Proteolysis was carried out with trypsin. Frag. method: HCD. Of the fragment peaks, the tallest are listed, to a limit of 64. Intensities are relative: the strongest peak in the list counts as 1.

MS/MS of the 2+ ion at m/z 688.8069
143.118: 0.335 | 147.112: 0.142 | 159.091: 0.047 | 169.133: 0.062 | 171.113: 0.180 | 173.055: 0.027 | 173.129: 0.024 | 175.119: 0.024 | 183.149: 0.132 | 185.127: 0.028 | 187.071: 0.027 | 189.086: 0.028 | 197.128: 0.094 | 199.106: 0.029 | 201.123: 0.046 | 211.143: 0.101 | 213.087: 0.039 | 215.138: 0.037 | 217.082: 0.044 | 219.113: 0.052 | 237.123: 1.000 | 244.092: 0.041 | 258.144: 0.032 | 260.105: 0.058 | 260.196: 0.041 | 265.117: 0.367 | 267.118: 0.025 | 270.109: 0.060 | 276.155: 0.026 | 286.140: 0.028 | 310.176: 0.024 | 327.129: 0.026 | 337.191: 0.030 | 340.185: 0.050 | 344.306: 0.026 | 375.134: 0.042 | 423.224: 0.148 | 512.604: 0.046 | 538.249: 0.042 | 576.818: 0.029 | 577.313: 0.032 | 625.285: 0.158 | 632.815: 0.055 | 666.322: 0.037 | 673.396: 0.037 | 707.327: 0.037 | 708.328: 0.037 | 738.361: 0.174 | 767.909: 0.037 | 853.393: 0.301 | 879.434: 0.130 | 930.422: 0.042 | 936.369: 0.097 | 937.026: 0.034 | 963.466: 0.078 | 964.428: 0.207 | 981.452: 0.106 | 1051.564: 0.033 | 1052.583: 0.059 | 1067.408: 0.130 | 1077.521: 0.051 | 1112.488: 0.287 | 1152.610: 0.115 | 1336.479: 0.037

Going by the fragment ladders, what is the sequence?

The precursor ion at m/z 688.8069 carries charge 2+, so its neutral mass is 1375.599 Da.

y fragments, read from the C-terminus, starting with one water and one proton (19.018):
y1 147.112: +128.094 = K
y2 276.155: +129.043 = E
y3 423.224: +147.069 = F
y4 538.249: +115.025 = D
y5 625.285: +87.036 = S
y6 738.361: +113.076 = L/I
y7 853.393: +115.032 = D
y8 981.452: +128.059 = Q
y9 1112.488: +131.036 = M
Delta mass, final y ion to intact peptide (MH+): 264.12 = maybe T + Y; order not shown

Partial sequence: [264.12]MQDLSDFEK. Read L as L or I.

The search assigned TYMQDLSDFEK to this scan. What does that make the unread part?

TY accounts for the 264.12 gap (calc. 264.111).
Its calculated mass is 1375.597 Da, and the precursor gives 1375.599.

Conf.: confident, 99%
Fragment assignments:
147.112,y1
276.155,y2
423.224,y3
538.249,y4
625.285,y5
738.361,y6
853.393,y7
981.452,y8
1112.488,y9
265.117,b2
258.144,y2-H2O
964.428,y8-NH3
936.369,b8-H2O
237.123,a2
173.129,internal-LS-CO
201.123,internal-LS
244.092,internal-QD
260.105,internal-MQ
375.134,internal-MQD